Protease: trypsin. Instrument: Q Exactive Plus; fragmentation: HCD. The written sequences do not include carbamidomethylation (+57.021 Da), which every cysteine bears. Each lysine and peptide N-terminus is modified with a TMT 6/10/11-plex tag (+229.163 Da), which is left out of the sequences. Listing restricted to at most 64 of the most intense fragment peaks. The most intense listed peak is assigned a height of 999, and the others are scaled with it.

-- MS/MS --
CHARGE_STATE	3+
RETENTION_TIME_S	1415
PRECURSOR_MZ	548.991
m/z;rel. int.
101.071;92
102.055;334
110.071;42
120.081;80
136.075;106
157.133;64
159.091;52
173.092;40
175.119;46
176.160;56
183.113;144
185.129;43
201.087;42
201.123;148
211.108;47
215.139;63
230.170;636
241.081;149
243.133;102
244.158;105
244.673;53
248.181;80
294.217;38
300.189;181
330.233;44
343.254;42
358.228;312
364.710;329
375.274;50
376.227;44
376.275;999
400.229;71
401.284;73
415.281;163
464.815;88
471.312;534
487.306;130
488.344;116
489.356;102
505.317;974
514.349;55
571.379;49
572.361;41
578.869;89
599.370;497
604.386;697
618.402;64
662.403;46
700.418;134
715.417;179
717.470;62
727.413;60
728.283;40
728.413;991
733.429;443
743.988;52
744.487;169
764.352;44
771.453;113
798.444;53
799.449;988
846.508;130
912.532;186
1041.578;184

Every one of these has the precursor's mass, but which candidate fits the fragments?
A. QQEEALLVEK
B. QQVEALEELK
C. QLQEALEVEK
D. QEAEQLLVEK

QLQEALEVEK, candidate C.

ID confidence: 99%
Peak identities: y1 = 376.275, y2 = 505.317, y3 = 604.386, y4 = 733.429, y5 = 846.508, b1 = 358.228, b2 = 471.312, b3 = 599.370, b4 = 728.413, b5 = 799.449, b6 = 912.532, b7 = 1041.578, y2-H2O = 487.306, y2-H2O++ = 244.158, y4-H2O = 715.417, a1 = 330.233, a3 = 571.379, a4 = 700.418, a5 = 771.453, int AL-CO = 157.133, int EA-CO = 173.092, int AL = 185.129, int EA = 201.087, int LE-CO = 215.139, int LE = 243.133, Q immonium = 101.071, E immonium = 102.055, tag ion = 230.170